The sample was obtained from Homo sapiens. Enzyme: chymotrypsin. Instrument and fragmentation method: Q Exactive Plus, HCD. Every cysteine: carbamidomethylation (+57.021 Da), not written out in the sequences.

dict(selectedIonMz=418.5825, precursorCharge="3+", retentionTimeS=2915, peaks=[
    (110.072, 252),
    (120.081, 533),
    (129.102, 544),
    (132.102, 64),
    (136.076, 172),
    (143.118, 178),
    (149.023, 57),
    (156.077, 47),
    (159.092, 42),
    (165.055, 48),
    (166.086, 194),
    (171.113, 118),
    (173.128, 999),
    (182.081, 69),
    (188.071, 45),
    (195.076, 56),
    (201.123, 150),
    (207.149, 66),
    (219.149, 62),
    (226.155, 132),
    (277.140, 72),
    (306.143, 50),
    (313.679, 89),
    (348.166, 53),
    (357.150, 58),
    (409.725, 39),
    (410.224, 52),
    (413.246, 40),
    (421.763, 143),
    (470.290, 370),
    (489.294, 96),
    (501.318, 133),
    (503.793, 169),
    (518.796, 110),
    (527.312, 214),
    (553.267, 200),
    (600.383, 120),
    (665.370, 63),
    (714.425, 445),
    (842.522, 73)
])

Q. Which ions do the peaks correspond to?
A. [(132.102, "y1"), (173.128, "a2"), (201.123, "b2"), (226.155, "int(PK)"), (413.246, "y7-NH3 2+"), (421.763, "y7 2+"), (470.290, "y8 2+"), (501.318, "y4"), (518.796, "y9-NH3 2+"), (527.312, "y9 2+"), (600.383, "y5"), (714.425, "y6"), (842.522, "y7")]

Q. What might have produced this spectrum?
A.
1) SLNPKNVNRVL: 0.99

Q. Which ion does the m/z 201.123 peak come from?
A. The peak at m/z 201.123 is assigned to b2, which represents the first 2 residues (SL), charge 1+.

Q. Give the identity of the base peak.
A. m/z 173.128 corresponds to a2, i.e. the first 2 residues (SL), charge 1+, minus CO.